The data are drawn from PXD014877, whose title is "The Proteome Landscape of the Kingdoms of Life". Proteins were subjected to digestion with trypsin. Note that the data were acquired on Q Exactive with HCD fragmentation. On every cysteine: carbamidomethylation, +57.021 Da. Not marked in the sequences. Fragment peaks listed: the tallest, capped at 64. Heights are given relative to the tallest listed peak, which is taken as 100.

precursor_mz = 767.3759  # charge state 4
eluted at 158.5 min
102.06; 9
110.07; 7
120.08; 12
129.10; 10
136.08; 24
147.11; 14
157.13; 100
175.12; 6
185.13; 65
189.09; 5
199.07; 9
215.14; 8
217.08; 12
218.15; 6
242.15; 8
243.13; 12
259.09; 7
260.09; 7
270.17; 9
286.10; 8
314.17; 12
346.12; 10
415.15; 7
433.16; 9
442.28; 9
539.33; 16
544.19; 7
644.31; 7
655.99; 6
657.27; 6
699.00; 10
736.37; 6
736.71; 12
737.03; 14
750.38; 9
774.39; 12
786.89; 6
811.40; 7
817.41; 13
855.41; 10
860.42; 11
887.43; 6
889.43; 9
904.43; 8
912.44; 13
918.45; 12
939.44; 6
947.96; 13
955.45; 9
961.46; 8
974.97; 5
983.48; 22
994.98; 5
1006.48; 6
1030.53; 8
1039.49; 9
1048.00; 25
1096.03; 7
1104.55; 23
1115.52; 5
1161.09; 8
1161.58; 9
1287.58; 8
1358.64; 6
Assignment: ALESSEELLEAANHTLATANNHDFAQAAK (99%)
Calculated monoisotopic mass: 3065.4690 Da
Precursor mass error: +1.8 ppm
Matched intensity: 77%
Source protein: Fibronectin type III and SPRY domain-containing protein 1 (LOC107051263, A0A8V1ADN1)
Precursor neutral mass: 3065.474 Da
Assigned peaks:
102.06; 9 (imm(E))
110.07; 7 (imm(H))
120.08; 12 (imm(F))
129.10; 10 (y1-H2O+)
136.08; 24 (none)
147.11; 14 (y1+)
157.13; 100 (a2+)
175.12; 6 (none)
185.13; 65 (b2+)
189.09; 5 (internal ES-CO)
199.07; 9 (internal ES-H2O)
215.14; 8 (internal TL)
217.08; 12 (internal ES)
218.15; 6 (y2+)
242.15; 8 (none)
243.13; 12 (internal LE)
259.09; 7 (internal EE)
260.09; 7 (none)
270.17; 9 (none)
286.10; 8 (none)
314.17; 12 (b3+)
346.12; 10 (internal SEE)
415.15; 7 (none)
433.16; 9 (internal ESSE)
442.28; 9 (none)
539.33; 16 (none)
544.19; 7 (none)
644.31; 7 (y12++)
655.99; 6 (y19+++)
657.27; 6 (none)
699.00; 10 (y20+++)
736.37; 6 (y14++)
736.71; 12 (y21+++)
737.03; 14 (none)
750.38; 9 (y7+)
774.39; 12 (y22+++)
786.89; 6 (y15++)
811.40; 7 (none)
817.41; 13 (y23+++)
855.41; 10 (y16++)
860.42; 11 (y24+++)
887.43; 6 (y8+)
889.43; 9 (y25+++)
904.43; 8 (none)
912.44; 13 (y17++)
918.45; 12 (y26+++)
939.44; 6 (y18-NH3++)
947.96; 13 (y18++)
955.45; 9 (none)
961.46; 8 (y27+++)
974.97; 5 (y19-NH3++)
983.48; 22 (y19++)
994.98; 5 (none)
1006.48; 6 (none)
1030.53; 8 (none)
1039.49; 9 (y20-NH3++)
1048.00; 25 (y20++)
1096.03; 7 (y21-NH3++)
1104.55; 23 (y21++)
1115.52; 5 (y10+)
1161.09; 8 (y22++)
1161.58; 9 (none)
1287.58; 8 (none)
1358.64; 6 (y13+)